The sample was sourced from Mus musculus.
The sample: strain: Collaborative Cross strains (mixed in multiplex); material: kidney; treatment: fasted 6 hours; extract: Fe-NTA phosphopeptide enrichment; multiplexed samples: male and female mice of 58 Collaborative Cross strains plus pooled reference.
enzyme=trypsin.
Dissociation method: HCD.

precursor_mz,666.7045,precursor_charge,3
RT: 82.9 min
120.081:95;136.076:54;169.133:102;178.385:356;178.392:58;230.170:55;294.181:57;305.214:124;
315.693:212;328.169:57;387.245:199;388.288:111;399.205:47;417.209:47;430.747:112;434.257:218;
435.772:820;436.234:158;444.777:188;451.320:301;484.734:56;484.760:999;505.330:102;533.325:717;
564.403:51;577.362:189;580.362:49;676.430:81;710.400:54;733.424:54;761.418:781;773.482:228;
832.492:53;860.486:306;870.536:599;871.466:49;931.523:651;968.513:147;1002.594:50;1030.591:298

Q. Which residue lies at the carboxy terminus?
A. K, that is, lysine.

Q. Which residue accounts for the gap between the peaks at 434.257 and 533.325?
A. The separation is 99.068, consistent with valine (V) at residue mass 99.068.

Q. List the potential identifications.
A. (tmtpro)-EVPMVAVPPVGS(ph)K(tmtpro) [99%]

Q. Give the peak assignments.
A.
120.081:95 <unassigned>;136.076:54 <unassigned>;169.133:102 <unassigned>;178.385:356 <unassigned>;178.392:58 <unassigned>;230.170:55 <unassigned>;294.181:57 <internal-VPP>;305.214:124 <intact tag>;
315.693:212 <unassigned>;328.169:57 <internal-VPM>;387.245:199 <y5-H3PO4++>;388.288:111 <unassigned>;399.205:47 <internal-PMVA>;417.209:47 <unassigned>;430.747:112 <unassigned>;434.257:218 <b1>;
435.772:820 <y6-H3PO4++>;436.234:158 <y5++>;444.777:188 <unassigned>;451.320:301 <y1>;484.734:56 <unassigned>;484.760:999 <y6++>;505.330:102 <a2>;533.325:717 <b2>;
564.403:51 <unassigned>;577.362:189 <y3-H3PO4>;580.362:49 <unassigned>;676.430:81 <y4-H3PO4>;710.400:54 <unassigned>;733.424:54 <a4>;761.418:781 <b4>;773.482:228 <y5-H3PO4>;
832.492:53 <a5>;860.486:306 <b5>;870.536:599 <y6-H3PO4>;871.466:49 <y5>;931.523:651 <b6>;968.513:147 <y6>;1002.594:50 <a7>;1030.591:298 <b7>

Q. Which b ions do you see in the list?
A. b1, b2, b4, b5, b6 and b7.

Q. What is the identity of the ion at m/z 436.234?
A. The peak at m/z 436.234 belongs to y5++, i.e. the last 5 residues (PVGSK), charge 2+.

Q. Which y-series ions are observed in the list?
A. y1, y5 and y6.

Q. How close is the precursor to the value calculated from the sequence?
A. The calculated m/z is 666.7045, so the error is -0.1 ppm.